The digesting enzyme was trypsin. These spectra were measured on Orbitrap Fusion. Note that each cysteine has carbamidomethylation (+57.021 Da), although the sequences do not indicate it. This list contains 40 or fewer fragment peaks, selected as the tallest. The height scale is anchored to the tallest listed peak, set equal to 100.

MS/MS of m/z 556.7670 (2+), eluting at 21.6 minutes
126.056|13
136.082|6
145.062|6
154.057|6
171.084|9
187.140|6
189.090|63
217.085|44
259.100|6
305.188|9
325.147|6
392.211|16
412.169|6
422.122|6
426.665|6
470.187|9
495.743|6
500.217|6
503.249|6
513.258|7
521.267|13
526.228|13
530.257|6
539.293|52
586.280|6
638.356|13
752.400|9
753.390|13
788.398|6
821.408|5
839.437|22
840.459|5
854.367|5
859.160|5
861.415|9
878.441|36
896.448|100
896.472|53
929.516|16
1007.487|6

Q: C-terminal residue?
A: It is lysine (K).

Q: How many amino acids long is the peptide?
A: Length: 11 residues.

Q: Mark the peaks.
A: 305.188 [y3], 392.211 [y4], 539.293 [y5], 638.356 [y6], 752.400 [y7], 839.437 [y8], 896.448 [y9], 513.258 [y10²⁺], 217.085 [b2], 521.267 [y5-H2O], 821.408 [y8-H2O], 878.441 [y9-H2O], 1007.487 [y10-H2O], 189.090 [a2], 145.062 [internal-GS]

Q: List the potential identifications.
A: SEGSNVFSGTK
Assignment confidence: very strong

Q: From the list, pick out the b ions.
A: b2.

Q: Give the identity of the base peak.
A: Peak m/z 896.448 -> y9: the last 9 residues (GSNVFSGTK), charge 1+.

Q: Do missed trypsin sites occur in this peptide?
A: Zero missed sites.

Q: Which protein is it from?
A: WBP2NL isoform 1 (WBP2NL, A0A6D2W187, Pan troglodytes), residues 37 to 47 (not unique: other genes encoding it, 1).